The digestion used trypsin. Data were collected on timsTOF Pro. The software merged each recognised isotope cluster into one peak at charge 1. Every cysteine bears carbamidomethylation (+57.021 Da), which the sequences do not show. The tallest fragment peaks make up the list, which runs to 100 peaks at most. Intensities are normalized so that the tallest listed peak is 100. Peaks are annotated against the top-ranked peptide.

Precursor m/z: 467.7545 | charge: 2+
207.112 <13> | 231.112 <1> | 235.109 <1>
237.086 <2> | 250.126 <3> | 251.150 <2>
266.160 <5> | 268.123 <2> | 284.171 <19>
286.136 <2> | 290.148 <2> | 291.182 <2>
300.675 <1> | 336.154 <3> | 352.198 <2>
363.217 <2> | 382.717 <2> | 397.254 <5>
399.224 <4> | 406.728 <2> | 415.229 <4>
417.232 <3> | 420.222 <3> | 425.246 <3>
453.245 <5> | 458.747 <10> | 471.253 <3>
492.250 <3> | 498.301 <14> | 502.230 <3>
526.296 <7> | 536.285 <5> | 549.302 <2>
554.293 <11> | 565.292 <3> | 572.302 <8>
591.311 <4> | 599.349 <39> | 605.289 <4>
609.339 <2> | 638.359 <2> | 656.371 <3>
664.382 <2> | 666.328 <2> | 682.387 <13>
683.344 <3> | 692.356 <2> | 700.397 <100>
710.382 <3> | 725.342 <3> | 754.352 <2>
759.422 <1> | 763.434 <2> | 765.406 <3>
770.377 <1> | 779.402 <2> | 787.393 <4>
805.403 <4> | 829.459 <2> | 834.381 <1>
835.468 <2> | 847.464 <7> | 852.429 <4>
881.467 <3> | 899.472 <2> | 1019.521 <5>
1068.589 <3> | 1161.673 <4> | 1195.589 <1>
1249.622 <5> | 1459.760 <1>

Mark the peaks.
  284.171 y2+
  397.254 y3+
  498.301 y4+
  599.349 y5+
  700.397 y6+
  847.464 y7+
  235.109 b2+
  336.154 b3+
  266.160 y2-H2O+
  682.387 y6-H2O+
  829.459 y7-H2O+
  415.229 y7-H2O++
  770.377 b7-H2O+
  207.112 a2+
  458.747 precursor-H2O++
  251.150 IH internal
  352.198 TIH internal
  417.232 TTTI internal
  453.245 TTIH internal

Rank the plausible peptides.
SFTTTIHK
Certainty: 99%

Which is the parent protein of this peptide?
Mitotic spindle assembly checkpoint protein MAD2A (Mad2l1, Q9Z1B5), residues 185 to 192.

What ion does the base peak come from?
m/z 700.397 is assigned as y6+, that is, the last 6 residues (TTTIHK), charge 1+.